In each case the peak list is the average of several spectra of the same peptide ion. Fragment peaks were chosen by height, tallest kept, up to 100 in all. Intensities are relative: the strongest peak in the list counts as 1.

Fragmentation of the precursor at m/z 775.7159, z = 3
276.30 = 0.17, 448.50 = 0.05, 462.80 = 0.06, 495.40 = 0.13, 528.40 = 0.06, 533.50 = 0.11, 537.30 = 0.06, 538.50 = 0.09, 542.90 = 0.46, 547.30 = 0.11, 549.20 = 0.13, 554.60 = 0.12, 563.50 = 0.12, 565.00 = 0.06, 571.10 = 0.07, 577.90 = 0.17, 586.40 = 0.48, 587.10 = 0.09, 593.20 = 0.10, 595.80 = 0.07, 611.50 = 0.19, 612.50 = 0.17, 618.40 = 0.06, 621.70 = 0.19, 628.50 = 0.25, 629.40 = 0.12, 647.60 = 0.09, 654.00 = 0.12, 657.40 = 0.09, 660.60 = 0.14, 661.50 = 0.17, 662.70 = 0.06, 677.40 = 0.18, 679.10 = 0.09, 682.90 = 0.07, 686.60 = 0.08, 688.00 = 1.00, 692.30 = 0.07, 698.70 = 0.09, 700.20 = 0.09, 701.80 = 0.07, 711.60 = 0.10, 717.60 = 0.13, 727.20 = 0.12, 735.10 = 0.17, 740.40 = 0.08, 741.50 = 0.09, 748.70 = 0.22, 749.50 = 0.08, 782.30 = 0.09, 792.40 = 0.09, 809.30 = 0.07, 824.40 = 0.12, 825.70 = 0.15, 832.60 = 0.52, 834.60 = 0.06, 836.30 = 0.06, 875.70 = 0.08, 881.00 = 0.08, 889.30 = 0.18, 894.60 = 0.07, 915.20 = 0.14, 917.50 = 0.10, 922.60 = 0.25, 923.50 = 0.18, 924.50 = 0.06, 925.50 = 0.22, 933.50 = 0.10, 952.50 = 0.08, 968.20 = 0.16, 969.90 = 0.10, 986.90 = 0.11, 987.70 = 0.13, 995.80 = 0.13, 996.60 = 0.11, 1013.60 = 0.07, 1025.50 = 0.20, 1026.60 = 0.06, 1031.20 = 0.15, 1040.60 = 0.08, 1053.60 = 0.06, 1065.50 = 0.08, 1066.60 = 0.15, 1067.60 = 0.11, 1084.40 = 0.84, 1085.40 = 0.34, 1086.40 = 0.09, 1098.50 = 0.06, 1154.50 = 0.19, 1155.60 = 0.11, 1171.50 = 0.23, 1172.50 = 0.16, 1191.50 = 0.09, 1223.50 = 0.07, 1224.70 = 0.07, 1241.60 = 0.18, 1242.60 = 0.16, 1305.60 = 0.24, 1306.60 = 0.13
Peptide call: FVPHFIALSAASPYM(ox)QGTDTR
Estimated confidence: 99%
Molecular formula: C105H157N27O31S
Matched intensity: 33%
Cleavages seen: 12 of 20
From protein: Putative glutamate--cysteine ligase 2 (ybdK, P77213)
Location: 157-177
Order not fixed by the main ion series: F1-F5, A7-L8, P13-Y14, T20-R21
Ion assignments:
* 276.30 = y2
* 549.20 = y5
* 586.40 = y10^2
* 621.70 = y11^2 or b12^2
* 628.50 = b5
* 629.40 = b5 M+1
* 657.40 = y12^2
* 677.40 = y6
* 741.50 = b6
* 824.40 = y7
* 889.30 = b16^2
* 917.50 = b17^2
* 925.50 = b8
* 968.20 = b18^2
* 1025.50 = b19^2
* 1065.50 = b10-H2O
* 1084.40 = y9
* 1085.40 = y9 M+1
* 1154.50 = b11 or y10-NH3
* 1171.50 = y10
* 1172.50 = y10 M+1
* 1241.60 = b12

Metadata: The sample was obtained from Escherichia coli. Fragmentation was carried out by CID. Fragments were measured at unit resolution, so match them within 0.5 m/z.